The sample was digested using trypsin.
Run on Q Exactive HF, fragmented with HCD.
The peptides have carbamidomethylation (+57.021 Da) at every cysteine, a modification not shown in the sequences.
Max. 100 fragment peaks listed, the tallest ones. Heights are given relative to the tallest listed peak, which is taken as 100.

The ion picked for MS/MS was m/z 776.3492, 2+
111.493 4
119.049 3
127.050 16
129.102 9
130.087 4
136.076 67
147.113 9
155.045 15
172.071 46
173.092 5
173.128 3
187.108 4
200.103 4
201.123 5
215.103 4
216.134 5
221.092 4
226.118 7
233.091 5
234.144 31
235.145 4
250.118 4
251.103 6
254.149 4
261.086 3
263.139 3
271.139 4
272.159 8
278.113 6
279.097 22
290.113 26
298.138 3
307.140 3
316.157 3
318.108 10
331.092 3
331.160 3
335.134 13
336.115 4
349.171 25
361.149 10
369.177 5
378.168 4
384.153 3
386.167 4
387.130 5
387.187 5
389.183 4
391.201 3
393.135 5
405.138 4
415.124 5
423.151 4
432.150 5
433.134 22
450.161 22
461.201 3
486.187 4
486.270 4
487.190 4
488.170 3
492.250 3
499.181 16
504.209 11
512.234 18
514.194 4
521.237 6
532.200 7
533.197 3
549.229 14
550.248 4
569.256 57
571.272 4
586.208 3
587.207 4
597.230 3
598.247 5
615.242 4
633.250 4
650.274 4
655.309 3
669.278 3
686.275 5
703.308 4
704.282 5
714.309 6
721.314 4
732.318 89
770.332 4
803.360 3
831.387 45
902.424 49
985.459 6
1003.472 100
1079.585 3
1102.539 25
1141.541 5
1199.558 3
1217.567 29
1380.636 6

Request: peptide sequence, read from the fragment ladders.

The precursor m/z of 776.3492 at charge 2+ translates to a neutral mass of 1550.684 Da.

From the C-terminus, the y series, with water plus one proton (19.018) as its origin:
y1 147.113: +128.095 = K
y2 234.144: +87.031 = S
y3 349.171: +115.027 = D
y4 512.234: +163.063 = Y
y5 569.256: +57.022 = G
y6 732.318: +163.062 = Y
y7 831.387: +99.069 = V
y8 902.424: +71.037 = A
y9 1003.472: +101.048 = T
y10 1102.539: +99.067 = V
y11 1217.567: +115.028 = D
y12 1380.636: +163.069 = Y
From the last y ion to the intact peptide (MH+): 171.06 = a mass that would fit G + N

For the b series, read from the N-terminus and start from a proton (1.007):
b2 172.071: +171.064 = a mass that would fit G + N
b3 335.134: +163.063 = Y
b4 450.161: +115.027 = D
b5 549.229: +99.068 = V
b6 650.274: +101.045 = T
b7 721.314: +71.040 = A

These steps get as far as <gap 171.064>YDVTAVYGYDSK, leaving the gaps open.

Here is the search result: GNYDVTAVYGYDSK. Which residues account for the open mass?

Gap 171.064 -> GN (171.064)
Calculated mass 1550.689 Da; observed 1550.684 Da.

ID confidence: almost certain
Peak labels: 129.10 -> y1-H2O, 130.09 -> y1-NH3, 136.08 -> Y immonium, 147.11 -> y1, 155.05 -> b2-NH3, 172.07 -> b2, 173.09 -> int(TA), 173.13 -> int(VT-CO), 187.11 -> int(DV-CO), 201.12 -> int(VT), 215.10 -> int(DV), 216.13 -> y2-H2O, 221.09 -> int(YG), 234.14 -> y2, 235.15 -> int(VY-CO), 250.12 -> int(NY-CO), 251.10 -> int(YD-CO), 254.15 -> int(VTA-H2O), 263.14 -> int(VY), 272.16 -> int(VTA), 278.11 -> int(NY), 279.10 -> int(YD), 307.14 -> a3, 318.11 -> b3-NH3, 331.16 -> y3-H2O, 335.13 -> b3, 349.17 -> y3, 378.17 -> int(YDV), 384.15 -> int(YGY), 387.19 -> int(DVTA), 423.15 -> int(GYDS), 432.15 -> b4-H2O, 433.13 -> b4-NH3, 450.16 -> b4, 499.18 -> int(YGYD), 512.23 -> y4, 521.24 -> a5, 532.20 -> b5-NH3, 549.23 -> b5, 569.26 -> y5, 633.25 -> b6-NH3, 650.27 -> b6, 703.31 -> b7-H2O, 704.28 -> b7-NH3, 714.31 -> y6-H2O, 721.31 -> b7, 732.32 -> y6, 803.36 -> b8-NH3, 831.39 -> y7, 902.42 -> y8, 985.46 -> y9-H2O, 1003.47 -> y9, 1102.54 -> y10, 1199.56 -> y11-H2O, 1217.57 -> y11, 1380.64 -> y12